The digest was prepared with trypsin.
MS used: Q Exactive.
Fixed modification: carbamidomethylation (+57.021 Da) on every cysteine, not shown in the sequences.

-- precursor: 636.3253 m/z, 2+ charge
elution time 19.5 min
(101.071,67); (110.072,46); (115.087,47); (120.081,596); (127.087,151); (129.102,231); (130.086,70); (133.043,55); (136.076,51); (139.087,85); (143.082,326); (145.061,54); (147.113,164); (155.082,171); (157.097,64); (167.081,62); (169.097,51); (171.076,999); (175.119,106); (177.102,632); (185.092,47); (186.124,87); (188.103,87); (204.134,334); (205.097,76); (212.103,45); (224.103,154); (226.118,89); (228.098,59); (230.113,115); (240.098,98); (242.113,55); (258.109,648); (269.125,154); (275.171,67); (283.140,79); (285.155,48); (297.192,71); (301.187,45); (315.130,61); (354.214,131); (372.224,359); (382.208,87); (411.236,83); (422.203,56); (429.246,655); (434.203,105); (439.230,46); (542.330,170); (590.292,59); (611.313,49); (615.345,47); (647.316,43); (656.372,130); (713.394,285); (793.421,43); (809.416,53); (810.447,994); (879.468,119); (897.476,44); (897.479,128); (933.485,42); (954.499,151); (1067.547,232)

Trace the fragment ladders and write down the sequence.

Since the precursor at m/z 636.3253 has charge 2+, its neutral mass is 1270.636 Da.

Reading the y ions from the C-terminus, with water plus a proton (19.018) as the start:
y1 147.113: +128.095 = K
y2 204.134: +57.021 = G
y3 275.171: +71.037 = A
y4 372.224: +97.053 = P
y5 429.246: +57.022 = G
y6 542.330: +113.084 = L/I
y7 656.372: +114.042 = N
y8 713.394: +57.022 = G
y9 810.447: +97.053 = P
y10 897.479: +87.032 = S
y11 954.499: +57.020 = G
y12 1067.547: +113.048 = P(+15.99)
Beyond the last y ion, up to the whole peptide (MH+): 204.10 = a gap, perhaps F + G

Result: <204.10>P(ox)GSPGNLGPAGK, incomplete where a mass is shown. Mass does not tell L from I, so L stands for either.

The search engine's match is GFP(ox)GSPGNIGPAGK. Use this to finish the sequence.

The gap of 204.10 is GF, calculated 204.090.
Peptide mass: 1270.631 Da (calculated).

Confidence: fairly high
Annotation:
147.113	y1
204.134	y2
275.171	y3
372.224	y4
429.246	y5
542.330	y6
656.372	y7
713.394	y8
810.447	y9
897.479	y10
954.499	y11
1067.547	y12
205.097	b2
129.102	y1-H2O
130.086	y1-NH3
186.124	y2-H2O
354.214	y4-H2O
793.421	y9-NH3
879.468	y10-H2O
177.102	a2
127.087	int. PG-CO
143.082	int. P(ox)G-CO
145.061	int. GS
155.082	int. PG
157.097	int. SP-CO
167.081	int. SP-H2O
169.097	int. PA
171.076	int. P(ox)G
185.092	int. SP
224.103	int. GSP-H2O
226.118	int. GPA
240.098	int. P(ox)GS-H2O
242.113	int. GSP
258.109	int. P(ox)GS
269.125	int. PGN
283.140	int. GPAG
285.155	int. GNI
382.208	int. PGNI
439.230	int. PGNIG
120.081	immonium F